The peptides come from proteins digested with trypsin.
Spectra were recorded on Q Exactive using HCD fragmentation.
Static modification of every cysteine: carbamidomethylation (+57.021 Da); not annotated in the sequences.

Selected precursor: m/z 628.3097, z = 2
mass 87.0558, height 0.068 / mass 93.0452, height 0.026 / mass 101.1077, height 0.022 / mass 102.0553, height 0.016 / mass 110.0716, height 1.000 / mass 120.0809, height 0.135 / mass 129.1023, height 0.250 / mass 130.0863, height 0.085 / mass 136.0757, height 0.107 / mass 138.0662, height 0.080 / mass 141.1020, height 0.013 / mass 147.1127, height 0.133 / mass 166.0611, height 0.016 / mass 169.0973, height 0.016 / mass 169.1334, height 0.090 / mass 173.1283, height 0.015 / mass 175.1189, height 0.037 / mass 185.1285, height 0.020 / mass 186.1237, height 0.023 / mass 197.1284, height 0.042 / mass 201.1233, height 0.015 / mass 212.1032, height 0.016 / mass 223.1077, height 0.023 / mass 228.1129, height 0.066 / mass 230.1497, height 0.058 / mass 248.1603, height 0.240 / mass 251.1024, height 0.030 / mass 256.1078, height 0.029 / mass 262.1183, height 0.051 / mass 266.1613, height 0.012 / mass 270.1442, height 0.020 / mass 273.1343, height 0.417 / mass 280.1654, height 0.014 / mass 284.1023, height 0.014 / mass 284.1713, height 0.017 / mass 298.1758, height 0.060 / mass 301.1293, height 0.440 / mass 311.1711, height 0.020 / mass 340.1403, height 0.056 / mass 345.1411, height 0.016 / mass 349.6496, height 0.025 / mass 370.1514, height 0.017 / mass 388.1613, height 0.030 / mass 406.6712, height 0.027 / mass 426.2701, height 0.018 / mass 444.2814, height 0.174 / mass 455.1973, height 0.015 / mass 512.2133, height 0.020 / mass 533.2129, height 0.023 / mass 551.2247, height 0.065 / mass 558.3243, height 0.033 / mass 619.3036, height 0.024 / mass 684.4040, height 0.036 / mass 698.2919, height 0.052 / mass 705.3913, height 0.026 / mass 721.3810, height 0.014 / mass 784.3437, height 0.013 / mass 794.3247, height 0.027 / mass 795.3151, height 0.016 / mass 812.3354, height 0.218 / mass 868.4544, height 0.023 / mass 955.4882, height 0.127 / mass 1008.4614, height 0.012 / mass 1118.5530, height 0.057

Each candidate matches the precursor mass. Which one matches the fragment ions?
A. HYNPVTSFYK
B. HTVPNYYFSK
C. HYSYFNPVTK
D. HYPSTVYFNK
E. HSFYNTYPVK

Option C. For the b and y ions, the match counts are 4 for A, 2 for B, 17 for C, 4 for D and 3 for E.

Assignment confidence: 0.99
Labelled peaks: y1 (147.1127), y2 (248.1603), y4 (444.2814), y5 (558.3243), y6 (705.3913), y7 (868.4544), y8 (955.4882), y9 (1118.5530), b2 (301.1293), b3 (388.1613), b4 (551.2247), b5 (698.2919), b5(2+) (349.6496), b6 (812.3354), b6(2+) (406.6712), b7(2+) (455.1973), b8 (1008.4614), y1-H2O (129.1023), y1-NH3 (130.0863), y2-H2O (230.1497), y4-H2O (426.2701), b3-H2O (370.1514), b4-H2O (533.2129), b6-H2O (794.3247), b6-NH3 (795.3151), a2 (273.1343), a6 (784.3437), precursor-H2O(2+) (619.3036), internal-PV-CO (169.1334), internal-VT-CO (173.1283), internal-PV (197.1284), internal-VT (201.1233), internal-NP (212.1032), internal-YS-CO (223.1077), internal-YS (251.1024), internal-FN (262.1183), internal-PVT-H2O (280.1654), internal-PVT (298.1758), internal-NPV (311.1711), internal-SYFN (512.2133), imm(N) (87.0558), imm(K) (101.1077), imm(H) (110.0716), imm(F) (120.0809), imm(Y) (136.0757)